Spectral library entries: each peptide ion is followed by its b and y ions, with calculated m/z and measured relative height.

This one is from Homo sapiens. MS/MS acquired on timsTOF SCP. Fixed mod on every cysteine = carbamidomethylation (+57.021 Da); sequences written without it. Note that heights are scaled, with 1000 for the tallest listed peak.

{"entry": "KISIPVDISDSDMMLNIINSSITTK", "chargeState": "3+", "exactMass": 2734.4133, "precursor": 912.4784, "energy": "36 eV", "mass_to_charge": [349.208, 442.302, 462.292, 545.809, 549.324, 578.316, 602.351, 635.830, 636.356, 638.424, 667.871, 701.350, 750.399, 753.451, 766.870, 823.412, 863.483, 866.535, 880.434, 935.450, 936.976, 953.567, 976.567, 1090.610, 1147.566, 1155.626, 1203.694, 1401.693], "height": [527, 616, 389, 404, 251, 625, 502, 478, 286, 192, 635, 557, 488, 301, 739, 714, 365, 320, 1000, 783, 473, 414, 488, 286, 463, 113, 163, 453], "ann": ["y3", "b4", "y4", "y10^2", "y5", "b11^2", "y11^2", "b12^2", "y6", "b6", "y12^2", "b13^2", "y7", "b7", "b14^2", "b15^2", "y8", "b8", "b16^2", "y17^2", "b17^2", "b9", "y9", "y10", "y21^2", "b11", "y11", "b13"]}

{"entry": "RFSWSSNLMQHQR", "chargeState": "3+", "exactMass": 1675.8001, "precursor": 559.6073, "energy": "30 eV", "mass_to_charge": [303.178, 391.209, 406.713, 440.236, 489.743, 507.251, 568.295, 577.288, 664.320, 699.336, 812.420, 865.395, 978.479], "height": [483, 420, 744, 976, 464, 773, 377, 227, 237, 1000, 271, 556, 232], "ann": ["y2", "b3", "y6^2", "y3", "b8^2", "y8^2", "y4", "b4", "b5", "y5", "y6", "b7", "b8"]}

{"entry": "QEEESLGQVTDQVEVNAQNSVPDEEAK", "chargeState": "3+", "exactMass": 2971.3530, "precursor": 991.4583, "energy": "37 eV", "mass_to_charge": [347.193, 558.762, 591.262, 603.226, 688.315, 700.836, 716.310, 787.383, 988.458, 1000.458, 1101.506, 1116.517, 1301.597, 1443.660], "height": [167, 933, 550, 909, 833, 1000, 559, 659, 317, 609, 525, 717, 533, 492], "ann": ["y3", "y10^2", "y5", "b5", "y6", "y13^2", "b6", "y7", "y9", "b9", "b10", "y10", "y12", "b13"]}

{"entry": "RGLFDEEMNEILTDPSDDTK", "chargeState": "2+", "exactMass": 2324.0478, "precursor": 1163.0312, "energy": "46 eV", "mass_to_charge": [478.214, 589.309, 662.299, 718.352, 1092.478], "height": [545, 769, 537, 1000, 455], "ann": ["y4", "b5", "y6", "b6", "b9"]}

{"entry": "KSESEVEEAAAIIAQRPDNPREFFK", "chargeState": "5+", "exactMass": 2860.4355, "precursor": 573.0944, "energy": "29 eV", "mass_to_charge": [345.177, 412.227, 459.706, 469.248, 561.251, 660.320, 717.368, 752.886, 789.362, 809.428, 823.446, 865.970, 901.489, 918.405, 937.489, 972.526, 989.442], "height": [701, 531, 612, 789, 796, 503, 816, 510, 374, 796, 578, 1000, 524, 517, 905, 844, 374], "ann": ["b3", "y6^2", "b8^2", "y7^2", "b5", "b6", "y11^2", "y12^2", "b7", "y13^2", "y6", "y14^2", "y15^2", "b8", "y7", "y17^2", "b9"]}